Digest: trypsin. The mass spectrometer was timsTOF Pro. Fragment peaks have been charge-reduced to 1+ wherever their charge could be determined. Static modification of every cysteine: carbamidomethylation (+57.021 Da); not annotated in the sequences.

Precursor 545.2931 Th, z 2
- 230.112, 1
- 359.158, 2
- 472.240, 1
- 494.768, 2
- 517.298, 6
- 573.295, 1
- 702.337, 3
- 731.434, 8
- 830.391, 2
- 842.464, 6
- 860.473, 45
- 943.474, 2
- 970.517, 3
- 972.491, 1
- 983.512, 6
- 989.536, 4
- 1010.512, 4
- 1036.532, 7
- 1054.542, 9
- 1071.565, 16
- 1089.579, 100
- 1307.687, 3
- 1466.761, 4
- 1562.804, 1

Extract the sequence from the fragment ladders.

Precursor: m/z 545.2931; charge: 2+; neutral mass: 1088.572 Da.

In the y series, reading runs from the C-terminus and begins at water plus a proton (19.018):
y(n) 517.298: +498.280 = a gap that this step does not resolve
y(n) 731.434: +214.136 = a gap that could be L/I + T
y(n) 860.473: +129.039 = E
Remaining mass between the last y ion and MH+: 229.11 = a gap that could be Q + T

Series: b; read from: N-terminus; start: a proton (1.007):
b2 230.112: +229.105 = a gap that could be Q + T
b3 359.158: +129.046 = E
b(n) 573.295: +214.137 = a gap that could be L/I + T
b(n) 702.337: +129.042 = E
b(n) 830.391: +128.054 = Q
b(n) 943.474: +113.083 = L/I
Between the last b ion and the whole peptide (MH+ - H2O): 128.09 = K

Together the steps give [229.105 Da]E[214.137 Da]EQLK, with each open stretch written as its mass. Leu and Ile weigh the same, so both are written L.

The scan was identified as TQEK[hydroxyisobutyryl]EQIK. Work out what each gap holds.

229.105: TQ, 229.106 by calculation
214.137: K[hydroxyisobutyryl], 214.132 by calculation
The whole peptide comes to 1088.571 Da, against 1088.572 measured.

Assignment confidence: 0.90
Peaks accounted for: {"b2": 230.112, "b3": 359.158, "b7++": 472.240, "y7++": 494.768, "y4": 517.298, "b4": 573.295, "b5": 702.337, "y5": 731.434, "b6": 830.391, "y6-H2O": 842.464, "y6": 860.473, "b7": 943.474, "y7-H2O": 970.517, "prec": 1089.579}